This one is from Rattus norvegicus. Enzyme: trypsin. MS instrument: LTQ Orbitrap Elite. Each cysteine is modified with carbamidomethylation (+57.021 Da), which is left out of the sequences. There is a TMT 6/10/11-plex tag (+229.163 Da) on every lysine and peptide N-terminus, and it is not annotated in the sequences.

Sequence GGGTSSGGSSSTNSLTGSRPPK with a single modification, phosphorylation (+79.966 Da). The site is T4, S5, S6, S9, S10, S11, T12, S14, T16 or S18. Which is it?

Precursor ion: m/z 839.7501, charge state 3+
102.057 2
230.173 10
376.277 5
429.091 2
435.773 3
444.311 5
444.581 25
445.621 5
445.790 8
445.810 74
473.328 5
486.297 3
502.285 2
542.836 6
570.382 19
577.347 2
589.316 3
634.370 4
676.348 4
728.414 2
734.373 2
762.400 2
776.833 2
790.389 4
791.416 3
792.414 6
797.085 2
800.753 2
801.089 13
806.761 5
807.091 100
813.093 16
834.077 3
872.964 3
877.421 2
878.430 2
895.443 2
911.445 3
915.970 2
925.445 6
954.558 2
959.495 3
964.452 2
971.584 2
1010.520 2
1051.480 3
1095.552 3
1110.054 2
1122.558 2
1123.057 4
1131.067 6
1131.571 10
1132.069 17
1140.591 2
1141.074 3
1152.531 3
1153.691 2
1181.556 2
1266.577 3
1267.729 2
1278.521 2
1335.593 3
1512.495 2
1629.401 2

S14, not T12, is consistent with b12 at 1152.531 and b13 at 1266.577. S14 accounts for y7^2+ at 486.297, y8^2+ at 542.836 and y7 at 971.584, which T16 cannot do. Checked against b11 at 1051.480, b12 at 1152.531 and b13 at 1266.577: S14 fits, no fit for S11. The modification sits at S14, so the peptide is GGGTSSGGSSSTNS(ph)LTGSRPPK.

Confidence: 0.99
Fragment ions:
376.28 y1
473.33 y2
570.38 y3
435.77 y6^2+
971.58 y7
486.30 y7^2+
542.84 y8^2+
502.29 b4
589.32 b5
676.35 b6
790.39 b8
877.42 b9
964.45 b10
1051.48 b11
1152.53 b12
1266.58 b13
954.56 y7-NH3
1153.69 y9-H3PO4
577.35 y9-H3PO4^2+
1267.73 y10-H3PO4
634.37 y10-H3PO4^2+
728.41 y12-H3PO4^2+
915.97 y17-H3PO4^2+
959.50 y18-H3PO4^2+
1335.59 b14-H3PO4
925.45 b19-H3PO4^2+
762.40 a8
807.09 parent-H3PO4^3+
834.08 parent-NH3^3+
230.17 tag ion
878.43 b9 isotope